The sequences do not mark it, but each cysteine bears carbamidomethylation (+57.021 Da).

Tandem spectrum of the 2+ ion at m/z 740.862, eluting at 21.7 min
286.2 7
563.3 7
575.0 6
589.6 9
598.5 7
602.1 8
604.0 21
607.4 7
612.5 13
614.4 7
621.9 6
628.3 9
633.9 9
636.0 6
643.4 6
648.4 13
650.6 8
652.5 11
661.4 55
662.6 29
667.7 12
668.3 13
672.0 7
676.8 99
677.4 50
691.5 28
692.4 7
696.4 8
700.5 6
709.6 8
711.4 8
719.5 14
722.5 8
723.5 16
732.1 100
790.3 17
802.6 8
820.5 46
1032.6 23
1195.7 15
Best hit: ERYPDEPYRQK
Estimated probability: 99%
Molecular formula: C65H97N19O21 | Calculated mass: 1479.7106 Da | Explained intensity: 60% | Bond coverage: 6 of 10 | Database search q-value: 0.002 | Order not shown by the fragments: P4-D5, P7-R9, Q10-K11
Annotated peaks:
b2 286.2
y9++ 598.5
b9++ 604.0
b5-H2O 643.4
b5 661.4
y10++ 676.8
y5 691.5
y5 M+1 692.4
precursor-H2O++ 732.1
b6 790.3
y6-H2O 802.6
y6 820.5
y8 1032.6
y9 1195.7

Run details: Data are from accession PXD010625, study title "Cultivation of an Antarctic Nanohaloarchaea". Recorded for this sample: run type: fraction series; organism: Candidatus Nanohaloarchaeum antarcticus with Halorubrum lacusprofundi (enrichment co-culture); material: cells (whole cell protein extract); extract: SDS-PAGE gel slice, in-gel trypsin digest; fraction: gel slice 95-175 kDa. Enzyme: trypsin. Run on Orbitrap Fusion Lumos. The fragment scans are low resolution (about ±0.5 m/z).